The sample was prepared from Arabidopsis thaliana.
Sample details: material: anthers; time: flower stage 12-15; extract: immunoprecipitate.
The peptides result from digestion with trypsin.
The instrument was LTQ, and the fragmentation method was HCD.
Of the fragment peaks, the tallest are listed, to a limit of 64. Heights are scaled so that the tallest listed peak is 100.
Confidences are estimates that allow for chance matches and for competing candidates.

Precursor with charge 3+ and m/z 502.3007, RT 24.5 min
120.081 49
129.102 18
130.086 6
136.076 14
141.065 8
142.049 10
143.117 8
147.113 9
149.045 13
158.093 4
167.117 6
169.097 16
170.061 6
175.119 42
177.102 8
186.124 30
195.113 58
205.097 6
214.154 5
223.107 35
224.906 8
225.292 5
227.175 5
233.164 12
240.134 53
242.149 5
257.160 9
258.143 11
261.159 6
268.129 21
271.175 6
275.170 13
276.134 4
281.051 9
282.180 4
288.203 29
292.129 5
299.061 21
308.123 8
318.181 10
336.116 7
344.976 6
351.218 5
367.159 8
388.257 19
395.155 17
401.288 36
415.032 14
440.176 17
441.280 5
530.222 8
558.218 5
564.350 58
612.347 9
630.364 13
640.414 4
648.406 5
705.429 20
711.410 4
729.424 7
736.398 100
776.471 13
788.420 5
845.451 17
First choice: [Carbamidomethyl]-FLKPSVAGFLLQK
P(correct): 80%
Peak labels: 147.113 y1 +K; 275.170 y2 +Q; 388.257 y3 +L; 648.406 y5 +FL; 705.429 y6 +G; 776.471 y7 +A; 205.097 b1 +[Carbamidomethyl]-F; 318.181 b2 +L; 630.364 b5 +KPS; 729.424 b6 +V; 129.102 y1-H2O; 130.086 y1-NH3; 257.160 y2-H2O; 258.143 y2-NH3; 612.347 b5-H2O; 711.410 b6-H2O; 177.102 a1; 276.134 internal AGF; 120.081 imm F